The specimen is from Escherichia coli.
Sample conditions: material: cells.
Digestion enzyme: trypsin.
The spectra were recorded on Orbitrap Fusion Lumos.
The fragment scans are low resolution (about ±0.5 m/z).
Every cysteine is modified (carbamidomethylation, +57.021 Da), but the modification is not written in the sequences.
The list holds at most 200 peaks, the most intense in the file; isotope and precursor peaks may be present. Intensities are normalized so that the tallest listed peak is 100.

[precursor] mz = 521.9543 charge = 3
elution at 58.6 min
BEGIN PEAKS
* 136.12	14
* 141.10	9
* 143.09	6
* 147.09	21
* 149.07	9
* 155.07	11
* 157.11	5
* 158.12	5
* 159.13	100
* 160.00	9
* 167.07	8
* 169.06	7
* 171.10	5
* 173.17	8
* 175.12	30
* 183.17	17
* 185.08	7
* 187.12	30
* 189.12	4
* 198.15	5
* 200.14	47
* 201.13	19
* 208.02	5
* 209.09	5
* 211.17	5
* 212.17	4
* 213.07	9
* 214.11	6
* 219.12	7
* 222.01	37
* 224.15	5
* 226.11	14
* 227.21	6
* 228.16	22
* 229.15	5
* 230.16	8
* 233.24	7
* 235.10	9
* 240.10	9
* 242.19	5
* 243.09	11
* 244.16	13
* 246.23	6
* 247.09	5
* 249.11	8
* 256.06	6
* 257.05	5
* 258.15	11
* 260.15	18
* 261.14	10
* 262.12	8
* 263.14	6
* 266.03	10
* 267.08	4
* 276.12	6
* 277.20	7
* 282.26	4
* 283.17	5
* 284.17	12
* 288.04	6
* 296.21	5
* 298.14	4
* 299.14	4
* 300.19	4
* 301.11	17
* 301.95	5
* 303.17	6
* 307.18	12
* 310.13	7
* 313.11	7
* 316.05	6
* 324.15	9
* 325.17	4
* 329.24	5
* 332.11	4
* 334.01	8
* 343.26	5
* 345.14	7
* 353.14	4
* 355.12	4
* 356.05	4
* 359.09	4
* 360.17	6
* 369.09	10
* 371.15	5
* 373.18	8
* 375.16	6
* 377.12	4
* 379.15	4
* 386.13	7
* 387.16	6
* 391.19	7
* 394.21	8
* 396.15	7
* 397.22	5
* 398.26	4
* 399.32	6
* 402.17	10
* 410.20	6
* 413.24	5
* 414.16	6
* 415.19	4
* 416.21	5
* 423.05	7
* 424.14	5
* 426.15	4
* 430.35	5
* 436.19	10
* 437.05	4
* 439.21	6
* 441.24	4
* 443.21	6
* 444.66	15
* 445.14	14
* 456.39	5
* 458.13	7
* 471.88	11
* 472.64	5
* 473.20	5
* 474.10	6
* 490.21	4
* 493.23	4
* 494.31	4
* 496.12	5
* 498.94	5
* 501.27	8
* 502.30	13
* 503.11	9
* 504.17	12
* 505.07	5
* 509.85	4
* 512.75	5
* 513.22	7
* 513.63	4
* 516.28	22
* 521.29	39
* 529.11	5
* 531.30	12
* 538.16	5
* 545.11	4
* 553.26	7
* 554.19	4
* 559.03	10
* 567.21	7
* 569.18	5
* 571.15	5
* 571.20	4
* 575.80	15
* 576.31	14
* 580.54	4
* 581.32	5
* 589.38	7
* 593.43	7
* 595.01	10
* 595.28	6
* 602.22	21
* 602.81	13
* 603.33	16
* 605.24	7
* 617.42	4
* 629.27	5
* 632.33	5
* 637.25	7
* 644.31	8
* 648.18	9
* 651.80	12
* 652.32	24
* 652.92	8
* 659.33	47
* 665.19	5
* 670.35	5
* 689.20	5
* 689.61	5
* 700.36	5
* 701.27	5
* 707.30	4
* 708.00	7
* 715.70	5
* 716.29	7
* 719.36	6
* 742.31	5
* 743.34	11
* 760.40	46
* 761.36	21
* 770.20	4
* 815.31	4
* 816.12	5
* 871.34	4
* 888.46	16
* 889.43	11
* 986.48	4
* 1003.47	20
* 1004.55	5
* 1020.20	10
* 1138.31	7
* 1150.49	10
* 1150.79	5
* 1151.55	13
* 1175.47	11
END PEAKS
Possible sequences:
#1 SVNIFDKTGAEVKR, confident, 99%
Formula: C68H114N20O22
Calculated monoisotopic mass: 1562.8417 Da
Precursor mass error: -0.4 ppm
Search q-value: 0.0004
Source protein: Glutamine--fructose-6-phosphate aminotransferase [isomerizing] (glmS, Q8XEG2)
Location: 219-232
Taxon: Escherichia coli
Observed mass: 1562.841 Da
Peak assignments: y1 +R = 175.12, y2 +K = 303.17, y3 +V = 402.17, y4 +E = 531.30, y5 +A = 602.22, y6 +G = 659.33, y7 +T = 760.40, y8 +K = 888.46, y9 +D = 1003.47, y9++ = 502.30, y10 +F = 1150.49, y10++ = 575.80, b2 +SV = 187.12, b3 +N = 301.11, b4 +I = 414.16, y7-NH3 = 743.34, a2 = 159.13, y7 M+1 = 761.36, y8 M+1 = 889.43, y9 M+1 = 1004.55